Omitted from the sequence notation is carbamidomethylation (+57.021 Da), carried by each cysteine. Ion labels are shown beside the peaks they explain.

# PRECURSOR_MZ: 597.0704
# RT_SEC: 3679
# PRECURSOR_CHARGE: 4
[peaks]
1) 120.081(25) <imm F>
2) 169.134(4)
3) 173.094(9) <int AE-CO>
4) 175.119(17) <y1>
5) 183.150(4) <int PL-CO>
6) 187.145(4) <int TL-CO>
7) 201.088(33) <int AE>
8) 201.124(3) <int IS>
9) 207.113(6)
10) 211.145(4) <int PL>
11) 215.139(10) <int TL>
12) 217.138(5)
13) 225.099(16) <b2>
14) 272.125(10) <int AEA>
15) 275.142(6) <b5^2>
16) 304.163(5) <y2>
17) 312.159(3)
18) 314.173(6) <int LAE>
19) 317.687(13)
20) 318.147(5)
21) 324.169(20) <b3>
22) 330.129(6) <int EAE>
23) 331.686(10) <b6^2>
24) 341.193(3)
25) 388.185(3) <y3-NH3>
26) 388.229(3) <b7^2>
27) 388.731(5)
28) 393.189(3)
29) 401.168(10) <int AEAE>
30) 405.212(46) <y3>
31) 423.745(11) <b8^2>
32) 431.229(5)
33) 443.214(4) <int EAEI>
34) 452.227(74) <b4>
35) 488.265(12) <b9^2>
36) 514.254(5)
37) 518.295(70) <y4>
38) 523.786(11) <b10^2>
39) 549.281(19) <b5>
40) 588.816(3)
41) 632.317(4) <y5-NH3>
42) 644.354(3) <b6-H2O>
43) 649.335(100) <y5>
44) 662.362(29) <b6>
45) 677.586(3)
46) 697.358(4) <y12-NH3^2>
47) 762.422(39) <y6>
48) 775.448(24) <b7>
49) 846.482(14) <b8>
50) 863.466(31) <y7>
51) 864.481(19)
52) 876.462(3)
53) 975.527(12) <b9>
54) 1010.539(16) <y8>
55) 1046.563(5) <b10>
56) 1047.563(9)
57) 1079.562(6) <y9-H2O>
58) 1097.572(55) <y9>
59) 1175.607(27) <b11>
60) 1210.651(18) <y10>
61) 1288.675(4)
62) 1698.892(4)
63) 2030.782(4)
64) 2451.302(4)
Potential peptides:
#1 SHVQPLLAEAEISFTLMLTER, 99%
PTMs: none | Calculated mass: 2384.2410 Da | Matched intensity: 88% | Protein match: Sphingosine kinase 1 (SPHK1, Q9NYA1) | Location: 36-56 | Taxon: Homo sapiens | Neutral mass: 2384.252 Da | Order not fixed by the main ion series: S1-H2

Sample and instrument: Sample from Homo sapiens. Cleavage enzyme: trypsin. Fragmentation was carried out by HCD.